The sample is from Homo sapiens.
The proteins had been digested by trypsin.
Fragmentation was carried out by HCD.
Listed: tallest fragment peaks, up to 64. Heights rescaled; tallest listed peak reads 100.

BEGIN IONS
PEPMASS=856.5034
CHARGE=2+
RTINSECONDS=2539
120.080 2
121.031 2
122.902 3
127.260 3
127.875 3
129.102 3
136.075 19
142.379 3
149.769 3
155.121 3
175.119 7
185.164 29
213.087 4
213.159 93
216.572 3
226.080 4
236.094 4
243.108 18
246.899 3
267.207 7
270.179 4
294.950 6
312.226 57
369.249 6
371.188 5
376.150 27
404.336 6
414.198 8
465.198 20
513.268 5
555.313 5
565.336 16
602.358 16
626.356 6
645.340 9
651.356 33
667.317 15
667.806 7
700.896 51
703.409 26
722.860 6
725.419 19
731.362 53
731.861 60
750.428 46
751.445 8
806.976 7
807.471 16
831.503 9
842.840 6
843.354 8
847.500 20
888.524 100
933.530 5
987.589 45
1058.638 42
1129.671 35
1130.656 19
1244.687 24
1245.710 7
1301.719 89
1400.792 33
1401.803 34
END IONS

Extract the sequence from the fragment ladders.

The 2+ precursor ion, m/z 856.5034, has neutral mass 1710.992 Da.

The y series goes from the C-terminus, and its starting value is water plus a proton (19.018):
y1 175.119: +156.101 = R
y ion 602.358: +427.239 = residues left unassigned
y ion 703.409: +101.051 = T
y ion 831.503: +128.094 = K
y ion 888.524: +57.021 = G
y ion 987.589: +99.065 = V
y ion 1058.638: +71.049 = A
y ion 1129.671: +71.033 = A
y ion 1244.687: +115.016 = D
y ion 1301.719: +57.032 = G
y ion 1400.792: +99.073 = V
From the last y ion to the intact peptide (MH+): 311.21 = residues left unassigned

The b-ion series, read from the N-terminus, with a start of 1.007 (one proton):
b2 213.159: +212.152 = maybe L/I + V; order not shown
b3 312.226: +99.067 = V
b ion 725.419: +413.193 = residues left unassigned

The steps fix [gap 212.152]VVGDAAVGKT[gap 427.239]R, where a mass stands for residues that they leave open.

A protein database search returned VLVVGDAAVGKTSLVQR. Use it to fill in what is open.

Gap 212.152 -> VL (212.152)
Gap 427.239 -> SLVQ (427.243)
The peptide's calculated mass is 1710.999 Da.

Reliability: very strong
Marked peaks: y8+ at 888.52 | b2+ at 213.16 | y13+ at 1301.72 | b3+ at 312.23 | y14++ at 700.90 | y15++ at 750.43 | y9+ at 987.59 | y10+ at 1058.64 | y11+ at 1129.67 | y14+ isotope at 1401.80 | y14+ at 1400.79 | y13++ at 651.36 | a2+ at 185.16 | y6+ at 703.41 | y12+ at 1244.69 | precursor-H2O++ at 847.50 | b8+ at 725.42 | y11++ at 565.34 | y5+ at 602.36 | y7+ at 831.50 | y1+ at 175.12 | y16++ at 806.98 | internal LVVG at 369.25